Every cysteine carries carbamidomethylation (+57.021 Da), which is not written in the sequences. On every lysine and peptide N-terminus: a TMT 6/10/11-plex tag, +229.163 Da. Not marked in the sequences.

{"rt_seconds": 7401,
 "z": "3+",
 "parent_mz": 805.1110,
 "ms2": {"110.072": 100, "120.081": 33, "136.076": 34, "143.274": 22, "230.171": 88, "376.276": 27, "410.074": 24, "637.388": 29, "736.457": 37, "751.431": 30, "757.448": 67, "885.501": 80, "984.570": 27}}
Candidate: IWLDQVIEGLEHNFNK
Reliability: highly likely, 90%
Calculated mass: 2412.3207 Da; Precursor mass error: -4.0 ppm; Matched intensity: 80%; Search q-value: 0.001; Neutral mass: 2412.311 Da; Stretches of unproven order: I1-D4, I7-H12, F14-N15
Interpreted peaks: 110.072 imm H | 120.081 imm F | 230.171 whole tag | 376.276 y1 | 637.388 y3 | 751.431 y4 | 757.448 b4 | 885.501 b5 | 984.570 b6

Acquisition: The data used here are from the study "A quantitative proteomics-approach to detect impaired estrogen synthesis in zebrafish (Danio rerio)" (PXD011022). The sample was taken from Danio rerio. Conditions of this sample: material: liver; time: 21 days exposure. Peptides were generated by digestion with trypsin. Instrument = Q Exactive.